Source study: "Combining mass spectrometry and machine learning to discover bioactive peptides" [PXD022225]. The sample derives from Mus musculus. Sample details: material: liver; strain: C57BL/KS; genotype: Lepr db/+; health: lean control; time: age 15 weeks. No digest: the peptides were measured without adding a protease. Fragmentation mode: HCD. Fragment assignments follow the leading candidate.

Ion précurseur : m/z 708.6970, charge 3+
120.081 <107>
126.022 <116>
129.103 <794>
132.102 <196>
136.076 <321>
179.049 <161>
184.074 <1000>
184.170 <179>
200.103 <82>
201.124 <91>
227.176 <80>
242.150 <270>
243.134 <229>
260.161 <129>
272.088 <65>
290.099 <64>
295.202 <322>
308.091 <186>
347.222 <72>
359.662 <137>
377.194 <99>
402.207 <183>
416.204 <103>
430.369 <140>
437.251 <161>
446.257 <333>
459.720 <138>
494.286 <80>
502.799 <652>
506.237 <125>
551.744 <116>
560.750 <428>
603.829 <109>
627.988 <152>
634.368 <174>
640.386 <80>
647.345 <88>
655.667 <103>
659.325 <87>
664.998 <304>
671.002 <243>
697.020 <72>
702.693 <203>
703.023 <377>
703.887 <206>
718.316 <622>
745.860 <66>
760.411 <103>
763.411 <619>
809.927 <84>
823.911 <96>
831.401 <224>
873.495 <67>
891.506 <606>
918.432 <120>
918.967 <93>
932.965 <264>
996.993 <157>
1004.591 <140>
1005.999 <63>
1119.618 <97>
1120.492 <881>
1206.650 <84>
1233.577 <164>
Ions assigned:
| m/z | ion |
|---|---|
| 132.102 | y1 +L |
| 260.161 | y2 +Q |
| 634.368 | y5 +RFA |
| 763.411 | y6 +E |
| 891.506 | y7 +K |
| 446.257 | y7^2+ |
| 1004.591 | y8 +I |
| 502.799 | y8^2+ |
| 1119.618 | y9 +D |
| 1206.650 | y10 +S |
| 603.829 | y10^2+ |
| 647.345 | y11^2+ +S |
| 703.887 | y12^2+ +L |
| 809.927 | y14^2+ +PD |
| 377.194 | b3 +YGR |
| 506.237 | b4 +E |
| 718.316 | b6 +PD |
| 359.662 | b6^2+ |
| 831.401 | b7 +L |
| 416.204 | b7^2+ |
| 918.432 | b8 +S |
| 459.720 | b8^2+ |
| 1120.492 | b10 +SD |
| 560.750 | b10^2+ |
| 1233.577 | b11 +I |
| 745.860 | b13^2+ +KE |
| 823.911 | b14^2+ +R |
| 932.965 | b16^2+ +FA |
| 996.993 | b17^2+ +Q |
| 242.150 | y2-H2O |
| 243.134 | y2-NH3 |
| 873.495 | y7-H2O |
| 437.251 | y7-H2O^2+ |
| 494.286 | y8-NH3^2+ |
| 551.744 | b10-H2O^2+ |
| 702.693 | parent-H2O^3+ |
| 703.023 | parent-NH3^3+ |
| 200.103 | int(AQ) |
| 201.124 | int(LS) |
| 272.088 | int(SSD-H2O) |
| 290.099 | int(SSD) |
| 120.081 | imm. F |
| 136.076 | imm. Y |
Top candidate: YGREPDLSSDIKERFAQL [confident]
Share of listed intensity explained: 67% | Bonds covered: 13 of 17 | Measured neutral mass: 2123.069 Da | Residues whose order the peaks leave open: Y1-R3, P5-D6, F15-A16